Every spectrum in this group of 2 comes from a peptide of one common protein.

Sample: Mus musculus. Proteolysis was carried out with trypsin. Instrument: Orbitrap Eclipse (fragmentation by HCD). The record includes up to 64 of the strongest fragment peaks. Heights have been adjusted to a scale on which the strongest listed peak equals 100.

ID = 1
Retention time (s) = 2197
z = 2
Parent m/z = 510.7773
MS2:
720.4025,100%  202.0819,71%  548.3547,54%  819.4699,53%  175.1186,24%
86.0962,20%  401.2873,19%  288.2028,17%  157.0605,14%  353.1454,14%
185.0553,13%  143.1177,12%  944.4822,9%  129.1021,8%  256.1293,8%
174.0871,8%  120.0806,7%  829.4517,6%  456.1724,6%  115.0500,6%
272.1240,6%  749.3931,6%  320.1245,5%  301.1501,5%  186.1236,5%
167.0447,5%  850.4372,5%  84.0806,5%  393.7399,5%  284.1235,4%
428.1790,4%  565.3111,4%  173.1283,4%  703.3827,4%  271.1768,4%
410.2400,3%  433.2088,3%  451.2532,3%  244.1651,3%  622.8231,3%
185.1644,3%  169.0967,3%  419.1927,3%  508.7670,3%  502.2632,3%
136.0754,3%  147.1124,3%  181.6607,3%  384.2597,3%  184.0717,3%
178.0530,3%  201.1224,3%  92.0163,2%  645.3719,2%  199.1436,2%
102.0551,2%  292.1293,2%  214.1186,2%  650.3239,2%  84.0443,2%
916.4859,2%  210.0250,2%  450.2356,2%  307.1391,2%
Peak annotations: 175.12 is y1, 288.20 is y2, 401.29 is y3, 548.35 is y4, 720.40 is y5, 819.47 is y6, 410.24 is y6++, 202.08 is b2, 301.15 is b3, 271.18 is y2-NH3, 384.26 is y3-NH3, 703.38 is y5-NH3, 916.49 is y7-NH3, 184.07 is b2-H2O, 185.06 is b2-NH3, 284.12 is b3-NH3, 456.17 is b4-NH3, 174.09 is a2, 502.26 is precursor-NH3++, 186.12 is NV-CO internal, 214.12 is NV internal, 272.12 is VD[Carbamidomethyl] internal, 292.13 is D[Carbamidomethyl]F-CO internal, 320.12 is D[Carbamidomethyl]F internal, 419.19 is VD[Carbamidomethyl]F internal, 433.21 is D[Carbamidomethyl]FL internal, 86.10 is Imm-L/I, 120.08 is Imm-F
Proposed sequence: SNVD[Carbamidomethyl]FLLR
ID confidence: 0.90

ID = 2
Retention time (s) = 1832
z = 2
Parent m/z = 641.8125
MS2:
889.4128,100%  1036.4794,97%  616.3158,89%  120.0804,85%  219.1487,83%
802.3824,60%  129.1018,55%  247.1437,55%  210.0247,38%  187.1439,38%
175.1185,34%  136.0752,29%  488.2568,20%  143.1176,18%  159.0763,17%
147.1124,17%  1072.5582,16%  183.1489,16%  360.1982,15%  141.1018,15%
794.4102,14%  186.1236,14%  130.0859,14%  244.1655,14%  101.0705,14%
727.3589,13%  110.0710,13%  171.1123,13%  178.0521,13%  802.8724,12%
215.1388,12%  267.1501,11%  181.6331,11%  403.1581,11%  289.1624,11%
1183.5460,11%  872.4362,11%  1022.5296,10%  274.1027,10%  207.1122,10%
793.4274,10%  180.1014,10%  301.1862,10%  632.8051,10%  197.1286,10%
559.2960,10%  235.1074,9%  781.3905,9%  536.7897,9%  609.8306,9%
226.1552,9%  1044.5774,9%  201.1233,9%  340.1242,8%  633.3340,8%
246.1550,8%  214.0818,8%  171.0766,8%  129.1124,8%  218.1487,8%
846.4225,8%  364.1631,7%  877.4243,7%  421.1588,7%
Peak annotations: 175.12 is y1, 289.16 is y2, 360.20 is y3, 488.26 is y4, 559.30 is y5, 616.32 is y6, 802.38 is y7, 889.41 is y8, 1036.48 is y9, 1183.55 is y10, 247.14 is b2, 219.15 is a2, 632.81 is precursor-H2O++, 207.11 is FS-CO internal, 235.11 is FS internal, 274.10 is SE[Carbamidomethyl] internal, 101.07 is Imm-Q, 120.08 is Imm-F, 129.11 is Imm-R
Proposed sequence: VFFSE[Carbamidomethyl]GAQANR
ID confidence: 0.90

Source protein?
Methylcrotonoyl-CoA carboxylase subunit alpha, mitochondrial (Mccc1, Q99MR8).

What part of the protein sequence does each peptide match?
SNVDFLLR (461-468), VFFSEGAQANR (693-703).

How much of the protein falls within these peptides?
19 of 717 amino acid residues (3%).